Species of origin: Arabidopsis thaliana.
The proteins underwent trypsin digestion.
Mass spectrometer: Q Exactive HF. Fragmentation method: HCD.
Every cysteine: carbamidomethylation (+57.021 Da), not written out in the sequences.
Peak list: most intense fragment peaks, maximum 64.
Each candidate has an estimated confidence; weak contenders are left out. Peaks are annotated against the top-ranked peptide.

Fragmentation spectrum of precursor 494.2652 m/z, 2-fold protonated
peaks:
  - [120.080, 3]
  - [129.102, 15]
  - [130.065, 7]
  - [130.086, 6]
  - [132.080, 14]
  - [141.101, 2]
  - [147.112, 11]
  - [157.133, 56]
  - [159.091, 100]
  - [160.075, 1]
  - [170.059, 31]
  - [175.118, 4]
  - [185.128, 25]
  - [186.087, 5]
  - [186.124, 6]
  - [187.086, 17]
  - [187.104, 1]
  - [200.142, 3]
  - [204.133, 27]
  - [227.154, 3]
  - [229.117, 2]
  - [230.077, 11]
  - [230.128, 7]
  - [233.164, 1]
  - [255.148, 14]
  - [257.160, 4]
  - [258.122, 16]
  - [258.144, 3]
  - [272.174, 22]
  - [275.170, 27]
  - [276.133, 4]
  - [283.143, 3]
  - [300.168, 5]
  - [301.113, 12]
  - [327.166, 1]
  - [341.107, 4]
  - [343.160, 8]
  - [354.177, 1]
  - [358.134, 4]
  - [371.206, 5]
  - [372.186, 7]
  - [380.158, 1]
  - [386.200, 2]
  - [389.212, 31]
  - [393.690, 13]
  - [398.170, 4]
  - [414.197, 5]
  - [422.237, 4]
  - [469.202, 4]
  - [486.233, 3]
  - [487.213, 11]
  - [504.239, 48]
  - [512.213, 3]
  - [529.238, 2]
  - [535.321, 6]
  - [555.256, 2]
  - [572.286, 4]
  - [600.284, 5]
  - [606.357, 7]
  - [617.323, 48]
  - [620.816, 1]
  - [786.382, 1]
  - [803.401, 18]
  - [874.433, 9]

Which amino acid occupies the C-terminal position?
Lysine, K.

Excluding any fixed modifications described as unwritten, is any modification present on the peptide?
No, none to report.

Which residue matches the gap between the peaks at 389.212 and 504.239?
The gap is 115.027, which matches aspartate (D), residue mass 115.027.

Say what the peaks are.
159.091 = imm(W), 157.133 = a2, 617.323 = y6, 504.239 = y5, 389.212 = y4, 275.170 = y3, 204.133 = y2, 185.128 = b2, 272.174 = internal WI-CO, 803.401 = y7, 258.122 = internal AW, 129.102 = y1-H2O, 393.690 = y7-NH3++, 301.113 = internal DNA, 487.213 = y5-NH3, 147.112 = y1, 230.077 = internal DN, 874.433 = y8, 343.160 = internal IDN, 230.128 = internal AW-CO, 372.186 = y4-NH3, 186.124 = y2-H2O, 130.086 = y1-NH3, 300.168 = internal WI, 414.197 = internal IDNA, 371.206 = b3, 186.087 = internal NA, 358.134 = internal DNAG, 257.160 = y3-H2O, 486.233 = y5-H2O, 258.144 = y3-NH3, 229.117 = internal ID, 529.238 = internal WIDN, 786.382 = y7-NH3

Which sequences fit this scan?
LAWIDNAGK, 0.99

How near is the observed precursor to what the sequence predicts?
Calculated m/z 494.2665 implies an error of -2.7 ppm.

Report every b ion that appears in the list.
b2 and b3.

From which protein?
Inactive poly [ADP-ribose] polymerase RCD1 (RCD1, Q8RY59), residues 151 to 159 (shared; other genes: 5).